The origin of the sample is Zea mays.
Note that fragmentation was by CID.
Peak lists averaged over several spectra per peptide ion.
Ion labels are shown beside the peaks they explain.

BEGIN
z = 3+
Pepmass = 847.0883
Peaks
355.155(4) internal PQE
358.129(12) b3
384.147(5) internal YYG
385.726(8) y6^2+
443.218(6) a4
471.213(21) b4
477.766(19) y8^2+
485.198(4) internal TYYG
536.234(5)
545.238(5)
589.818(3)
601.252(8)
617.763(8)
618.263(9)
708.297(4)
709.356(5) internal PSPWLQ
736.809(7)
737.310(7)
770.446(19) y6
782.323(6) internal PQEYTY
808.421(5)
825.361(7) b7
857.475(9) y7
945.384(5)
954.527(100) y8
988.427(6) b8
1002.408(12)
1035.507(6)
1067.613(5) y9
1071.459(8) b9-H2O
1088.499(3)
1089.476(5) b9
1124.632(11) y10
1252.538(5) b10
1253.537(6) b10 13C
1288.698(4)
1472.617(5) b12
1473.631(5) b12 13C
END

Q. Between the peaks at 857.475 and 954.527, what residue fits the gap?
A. With a residue mass of 97.053, proline (P) matches the gap of 97.052.

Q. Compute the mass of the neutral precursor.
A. It is 2538.243 Da, since (m/z − 1.00728) × 3 gives that value.

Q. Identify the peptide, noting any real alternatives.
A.
- NQDIPQEYTYYGIPSPWLQVK (prob. 99%)

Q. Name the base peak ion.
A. m/z 954.527 corresponds to y8, i.e. the last 8 residues (PSPWLQVK), charge 1+.

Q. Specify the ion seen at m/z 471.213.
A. The ion b4 accounts for m/z 471.213: the first 4 residues (NQDI), charge 1+.

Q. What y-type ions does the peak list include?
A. y6, y7, y8, y9 and y10.